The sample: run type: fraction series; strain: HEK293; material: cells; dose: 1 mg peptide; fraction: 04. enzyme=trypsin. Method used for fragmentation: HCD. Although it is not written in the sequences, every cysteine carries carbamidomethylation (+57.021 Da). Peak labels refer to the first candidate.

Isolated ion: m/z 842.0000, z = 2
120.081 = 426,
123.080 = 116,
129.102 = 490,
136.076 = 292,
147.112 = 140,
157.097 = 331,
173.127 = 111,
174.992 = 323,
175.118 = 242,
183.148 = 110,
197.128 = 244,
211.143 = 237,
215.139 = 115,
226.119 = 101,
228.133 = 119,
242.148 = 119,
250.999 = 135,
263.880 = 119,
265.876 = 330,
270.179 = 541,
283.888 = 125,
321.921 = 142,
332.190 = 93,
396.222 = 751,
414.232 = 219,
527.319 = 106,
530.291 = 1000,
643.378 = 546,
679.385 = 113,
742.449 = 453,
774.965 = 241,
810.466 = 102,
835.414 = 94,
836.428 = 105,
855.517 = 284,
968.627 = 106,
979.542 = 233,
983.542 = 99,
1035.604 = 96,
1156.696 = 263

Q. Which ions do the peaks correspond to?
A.
y_1 +K	147.112
y_4 +GAG	332.190
y_6 +PT	530.291
y_7 +L	643.378
y_8 +V	742.449
y_9 +L	855.517
y_10 +L	968.627
y_12 +ST	1156.696
b_1 +[Carbamyl]-I	157.097
b_2 +L	270.179
b_4 +SG	414.232
b_5 +I	527.319
b_4-18	396.222
b_8-18	810.466
a_1	129.102
int. LP-28	183.148
int. TL-18	197.128
int. LP	211.143
int. TL	215.139

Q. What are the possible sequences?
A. [Carbamyl]-ILSGISTLLVLPTGAGK
Certainty: 0.99
Not ruled out: none close